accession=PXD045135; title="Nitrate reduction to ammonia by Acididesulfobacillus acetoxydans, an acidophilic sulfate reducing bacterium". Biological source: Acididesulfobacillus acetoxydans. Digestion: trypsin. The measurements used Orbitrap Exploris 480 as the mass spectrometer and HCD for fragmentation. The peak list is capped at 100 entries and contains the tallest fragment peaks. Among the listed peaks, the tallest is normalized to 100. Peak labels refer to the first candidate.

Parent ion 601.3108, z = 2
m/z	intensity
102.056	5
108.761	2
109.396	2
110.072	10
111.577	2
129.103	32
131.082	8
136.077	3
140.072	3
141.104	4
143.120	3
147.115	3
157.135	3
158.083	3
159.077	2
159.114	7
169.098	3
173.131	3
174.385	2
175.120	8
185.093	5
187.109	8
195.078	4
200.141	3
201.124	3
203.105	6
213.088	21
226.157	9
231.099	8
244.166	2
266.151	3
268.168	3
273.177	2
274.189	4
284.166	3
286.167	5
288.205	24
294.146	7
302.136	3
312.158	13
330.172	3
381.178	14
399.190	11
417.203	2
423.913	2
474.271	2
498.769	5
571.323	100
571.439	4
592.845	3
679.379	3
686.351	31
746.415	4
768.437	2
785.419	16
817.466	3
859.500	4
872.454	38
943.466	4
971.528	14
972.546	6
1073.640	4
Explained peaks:
175.120: y1+ +R
288.205: y2+ +L
474.271: y4+ +AD
571.323: y5+ +P
286.167: y5++
686.351: y6+ +D
785.419: y7+ +V
872.454: y8+ +S
971.528: y9+ +V
231.099: b2+ +ET
330.172: b3+ +V
417.203: b4+ +S
213.088: b2-H2O+
312.158: b3-H2O+
399.190: b4-H2O+
102.056: a1+
203.105: a2+
141.104: internal PA-CO
159.114: internal VS-CO
169.098: internal PA
173.131: internal TV-CO
187.109: internal VS
201.124: internal TV
302.136: internal SVD
ID: ETVSVDPADLR (very high)
PTMs: none; Monoisotopic mass: 1200.5986 Da; Precursor error: +7.0 ppm; Share of listed intensity explained: 65%; Cleavages seen: 8 of 10; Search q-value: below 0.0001; Species: Acididesulfobacillus acetoxydans; Order not fixed by the main ion series: E1-T2, A8-D9